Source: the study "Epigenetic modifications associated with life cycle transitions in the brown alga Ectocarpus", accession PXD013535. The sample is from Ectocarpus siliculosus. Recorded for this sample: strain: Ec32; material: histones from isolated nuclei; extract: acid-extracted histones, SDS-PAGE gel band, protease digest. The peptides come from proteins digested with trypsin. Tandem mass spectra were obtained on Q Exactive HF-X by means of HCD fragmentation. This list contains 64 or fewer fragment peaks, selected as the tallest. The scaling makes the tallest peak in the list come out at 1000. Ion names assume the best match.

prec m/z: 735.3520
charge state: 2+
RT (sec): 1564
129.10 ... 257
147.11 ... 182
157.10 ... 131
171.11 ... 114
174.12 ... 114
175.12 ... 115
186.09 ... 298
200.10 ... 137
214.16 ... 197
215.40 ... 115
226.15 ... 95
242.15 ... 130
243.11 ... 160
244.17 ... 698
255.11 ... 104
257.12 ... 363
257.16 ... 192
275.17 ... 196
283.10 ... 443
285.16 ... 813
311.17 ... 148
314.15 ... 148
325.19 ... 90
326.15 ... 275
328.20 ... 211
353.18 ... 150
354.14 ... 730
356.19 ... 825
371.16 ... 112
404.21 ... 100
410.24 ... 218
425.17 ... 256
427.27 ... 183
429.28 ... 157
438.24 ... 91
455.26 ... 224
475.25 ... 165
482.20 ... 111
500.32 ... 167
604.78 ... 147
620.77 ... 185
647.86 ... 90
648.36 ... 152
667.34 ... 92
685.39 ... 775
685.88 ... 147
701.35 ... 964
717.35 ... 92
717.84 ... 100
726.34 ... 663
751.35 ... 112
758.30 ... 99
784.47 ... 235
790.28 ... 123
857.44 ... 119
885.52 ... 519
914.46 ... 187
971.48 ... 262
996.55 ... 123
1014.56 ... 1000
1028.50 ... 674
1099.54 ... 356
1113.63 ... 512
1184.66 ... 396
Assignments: 129.10 -> y1-H2O, 147.11 -> y1, 186.09 -> b2, 200.10 -> GAA internal, 243.11 -> b3, 257.12 -> GGAA internal, 257.16 -> y3-H2O, 275.17 -> y3, 283.10 -> b4-NH3, 311.17 -> GGVP internal, 354.14 -> b5-NH3, 404.21 -> y4, 425.17 -> b6-NH3, 475.25 -> y5, 482.20 -> b7-NH3, 701.35 -> y7, 726.34 -> prec-H2O²⁺, 751.35 -> b11-H2O, 857.44 -> y9, 914.46 -> y10, 971.48 -> y11, 1028.50 -> y12, 1099.54 -> y13
Candidates, best first:
#1 QGGGAAGGGGVPEAEGAK [0.99]
Formula: C59H96N20O24 | Theoretical neutral mass: 1468.6906 Da | Matched intensity: 41% | Protein: Heat shock protein, mitochondrial protein import, putative mitochondrial translocase complex subunit, putative (Esi_0002_0311, D7FQE4) | Observed mass: 1468.689 Da